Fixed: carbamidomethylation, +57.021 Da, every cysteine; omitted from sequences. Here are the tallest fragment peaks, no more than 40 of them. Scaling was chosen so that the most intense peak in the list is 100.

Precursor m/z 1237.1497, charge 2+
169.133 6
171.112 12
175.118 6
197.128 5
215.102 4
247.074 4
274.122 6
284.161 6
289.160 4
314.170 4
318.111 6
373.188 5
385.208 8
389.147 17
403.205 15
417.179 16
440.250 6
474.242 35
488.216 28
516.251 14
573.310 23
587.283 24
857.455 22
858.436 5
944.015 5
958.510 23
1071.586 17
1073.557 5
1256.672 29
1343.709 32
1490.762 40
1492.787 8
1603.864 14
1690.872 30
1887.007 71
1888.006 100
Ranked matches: {"AVVDMAPVSLFSGQLTGQVVANNR": "99%"}
PTMs: none
Chemical formula: C107H177N31O34S
Calculated mass: 2472.2795 Da
Bond coverage: 17 of 23
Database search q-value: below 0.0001
Protein: AsmA family protein (SPO0945, Q5LUV7)
Location: 394-417
Taxon: Ruegeria pomeroyi
Observed mass: 2472.285 Da
Ion assignments:
mz,ion
1888.006,y18 isotope
1887.007,y18
1490.762,y14
474.242,y4
1343.709,y13
1690.872,y16
1256.672,y12
587.283,b6
958.510,y9
573.310,y5
857.455,y8
1071.586,y10
417.179,internal VDMA
403.205,y3
516.251,b5
1603.864,y15
171.112,b2
385.208,b4
284.161,internal PVS
175.118,y1
169.133,internal PV-CO
318.111,internal DMA
197.128,internal PV
944.015,y18++
314.170,internal VVD
215.102,internal VD
289.160,y2
247.074,internal DM

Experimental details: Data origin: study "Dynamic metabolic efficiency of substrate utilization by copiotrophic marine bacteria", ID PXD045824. The study's record names Alteromonas macleodii and Ruegeria pomeroyi DSS-3. The sample: strain: DSS-3; material: cells; medium: acetate. Protease used: trypsin. These spectra were measured on Orbitrap Fusion.